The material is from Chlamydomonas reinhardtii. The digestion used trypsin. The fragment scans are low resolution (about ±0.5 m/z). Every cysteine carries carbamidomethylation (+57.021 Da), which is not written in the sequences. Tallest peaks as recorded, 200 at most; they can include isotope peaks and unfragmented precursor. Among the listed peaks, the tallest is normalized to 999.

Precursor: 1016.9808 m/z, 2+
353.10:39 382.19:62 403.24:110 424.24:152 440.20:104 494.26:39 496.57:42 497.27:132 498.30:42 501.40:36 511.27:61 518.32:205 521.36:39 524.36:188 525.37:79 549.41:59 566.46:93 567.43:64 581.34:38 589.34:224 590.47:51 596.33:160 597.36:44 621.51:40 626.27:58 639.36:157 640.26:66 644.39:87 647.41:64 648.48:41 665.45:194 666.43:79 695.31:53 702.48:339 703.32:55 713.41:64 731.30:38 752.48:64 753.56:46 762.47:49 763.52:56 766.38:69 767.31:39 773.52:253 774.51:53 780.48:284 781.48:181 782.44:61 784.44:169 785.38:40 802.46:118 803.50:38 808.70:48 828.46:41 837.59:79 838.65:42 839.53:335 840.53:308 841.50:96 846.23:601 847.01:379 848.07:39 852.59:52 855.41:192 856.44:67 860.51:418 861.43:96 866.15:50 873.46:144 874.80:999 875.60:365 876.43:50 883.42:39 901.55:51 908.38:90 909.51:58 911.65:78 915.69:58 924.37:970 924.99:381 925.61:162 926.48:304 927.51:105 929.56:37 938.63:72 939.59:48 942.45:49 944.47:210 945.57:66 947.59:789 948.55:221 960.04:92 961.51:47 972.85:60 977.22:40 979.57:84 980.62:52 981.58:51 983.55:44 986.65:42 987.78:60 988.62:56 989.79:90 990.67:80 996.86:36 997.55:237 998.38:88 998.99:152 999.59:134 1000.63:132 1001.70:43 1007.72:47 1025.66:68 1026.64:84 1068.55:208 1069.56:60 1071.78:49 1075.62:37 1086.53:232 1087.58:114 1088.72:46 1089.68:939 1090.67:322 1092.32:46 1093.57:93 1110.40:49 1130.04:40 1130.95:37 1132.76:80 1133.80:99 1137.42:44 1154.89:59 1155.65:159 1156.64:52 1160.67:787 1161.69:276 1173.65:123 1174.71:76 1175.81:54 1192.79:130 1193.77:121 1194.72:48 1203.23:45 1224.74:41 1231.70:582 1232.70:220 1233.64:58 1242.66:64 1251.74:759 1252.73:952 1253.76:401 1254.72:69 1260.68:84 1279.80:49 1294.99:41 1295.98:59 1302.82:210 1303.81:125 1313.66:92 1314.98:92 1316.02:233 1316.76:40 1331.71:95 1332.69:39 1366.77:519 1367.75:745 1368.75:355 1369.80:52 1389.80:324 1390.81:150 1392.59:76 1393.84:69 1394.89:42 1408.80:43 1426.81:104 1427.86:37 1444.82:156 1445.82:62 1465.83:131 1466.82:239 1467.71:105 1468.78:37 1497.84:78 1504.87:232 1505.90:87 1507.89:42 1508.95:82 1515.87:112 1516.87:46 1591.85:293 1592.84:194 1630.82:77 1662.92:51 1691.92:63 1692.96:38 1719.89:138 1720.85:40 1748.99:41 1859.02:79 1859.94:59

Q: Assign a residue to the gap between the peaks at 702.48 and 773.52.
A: They sit 71.04 apart, and that matches alanine (A) (residue mass 71.04).

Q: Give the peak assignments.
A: 403.24 -> y_3+, 424.24 -> b_7-H2O+, 511.27 -> b_8-H2O+, 518.32 -> y_4+, 589.34 -> y_5+, 590.47 -> y_5+ 13C, 626.27 -> b_9-H2O+, 644.39 -> b_9+, 702.48 -> y_6+, 713.41 -> b_10-H2O+, 731.30 -> b_10+, 773.52 -> y_7+, 784.44 -> b_11-H2O+, 785.38 -> b_11-H2O+ 13C, 802.46 -> b_11+, 803.50 -> b_11+ 13C, 855.41 -> b_12-H2O+, 856.44 -> b_12-H2O+ 13C, 860.51 -> y_8+, 861.43 -> y_8+ 13C, 873.46 -> b_12+, 924.37 -> y_21++, 926.48 -> b_13-H2O+, 927.51 -> b_13-H2O+ 13C, 929.56 -> y_9-H2O+, 944.47 -> b_13+, 945.57 -> b_13+ 13C, 947.59 -> y_9+, 948.55 -> y_9+ 13C, 960.04 -> y_22++, 997.55 -> b_14-H2O+, 998.38 -> b_14-H2O+ 13C, 1068.55 -> b_15-H2O+, 1069.56 -> b_15-H2O+ 13C, 1086.53 -> b_15+, 1087.58 -> b_15+ 13C, 1089.68 -> y_11+, 1090.67 -> y_11+ 13C, 1155.65 -> b_16-H2O+, 1156.64 -> b_16-H2O+ 13C, 1160.67 -> y_12+, 1161.69 -> y_12+ 13C, 1173.65 -> b_16+, 1174.71 -> b_16+ 13C, 1231.70 -> y_13+, 1232.70 -> y_13+ 13C, 1242.66 -> b_17-H2O+, 1260.68 -> b_17+, 1302.82 -> y_14+, 1303.81 -> y_14+ 13C, 1313.66 -> b_18-H2O+, 1331.71 -> b_18+, 1332.69 -> b_18+ 13C, 1389.80 -> y_15+, 1390.81 -> y_15+ 13C, 1426.81 -> b_19-H2O+, 1427.86 -> b_19-H2O+ 13C, 1444.82 -> b_19+, 1445.82 -> b_19+ 13C, 1497.84 -> b_20-H2O+, 1504.87 -> y_16+, 1505.90 -> y_16+ 13C, 1515.87 -> b_20+, 1516.87 -> b_20+ 13C, 1591.85 -> y_17+, 1592.84 -> y_17+ 13C, 1630.82 -> b_21+, 1662.92 -> y_18+, 1719.89 -> y_19+, 1720.85 -> y_19+ 13C, 1859.02 -> b_23+, 1859.94 -> b_23+ 13C

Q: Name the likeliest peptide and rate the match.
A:
#1 GGAGAGASDSAAAAASSALADLDR, probability 99%